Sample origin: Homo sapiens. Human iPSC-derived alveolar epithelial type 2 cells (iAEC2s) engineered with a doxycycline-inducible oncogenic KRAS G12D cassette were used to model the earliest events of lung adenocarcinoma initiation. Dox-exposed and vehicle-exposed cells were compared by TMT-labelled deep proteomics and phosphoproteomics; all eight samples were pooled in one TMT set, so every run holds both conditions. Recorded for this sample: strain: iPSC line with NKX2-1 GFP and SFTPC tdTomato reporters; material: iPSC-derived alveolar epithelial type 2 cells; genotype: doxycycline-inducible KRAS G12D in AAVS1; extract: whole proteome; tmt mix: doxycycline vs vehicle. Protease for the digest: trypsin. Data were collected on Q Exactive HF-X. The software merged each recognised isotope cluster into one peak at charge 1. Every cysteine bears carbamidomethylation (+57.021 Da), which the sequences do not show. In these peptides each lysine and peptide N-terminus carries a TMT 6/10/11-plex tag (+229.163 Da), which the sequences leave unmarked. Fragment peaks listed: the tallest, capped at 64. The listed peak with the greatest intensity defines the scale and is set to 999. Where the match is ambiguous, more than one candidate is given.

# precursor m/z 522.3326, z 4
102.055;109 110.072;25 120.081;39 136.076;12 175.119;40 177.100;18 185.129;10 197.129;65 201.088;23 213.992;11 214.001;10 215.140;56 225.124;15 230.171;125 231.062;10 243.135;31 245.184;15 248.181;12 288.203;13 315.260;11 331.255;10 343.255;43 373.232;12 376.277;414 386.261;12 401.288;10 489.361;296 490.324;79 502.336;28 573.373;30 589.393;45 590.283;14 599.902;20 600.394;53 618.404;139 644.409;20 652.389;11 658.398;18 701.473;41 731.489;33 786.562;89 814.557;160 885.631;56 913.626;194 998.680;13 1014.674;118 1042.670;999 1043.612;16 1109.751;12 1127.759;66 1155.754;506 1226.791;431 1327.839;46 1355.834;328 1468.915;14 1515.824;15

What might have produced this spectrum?
1. KNLVELAELELK | 99%

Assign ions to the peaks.
102.055,imm(E)
185.129,internal LA
201.088,internal AE
215.140,internal EL-28
225.124,internal EL-18
230.171,cleaved tag
243.135,internal EL
245.184,y2(2+)
376.277,y1
489.361,y2
600.394,y3-18
618.404,y3
701.473,b2
731.489,y4
786.562,a3
814.557,b3
885.631,a4
913.626,b4
1014.674,a5
1042.670,b5
1127.759,a6
1155.754,b6
1226.791,b7
1327.839,a8
1355.834,b8
1468.915,b9

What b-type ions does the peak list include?
b2, b3, b4, b5, b6, b7, b8 and b9.

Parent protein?
Sorting nexin-6 (SNX6, Q9UNH7), residues 375 to 386.

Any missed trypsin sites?
The number of missed sites is 1: after K1.

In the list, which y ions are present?
y1, y2, y3 and y4.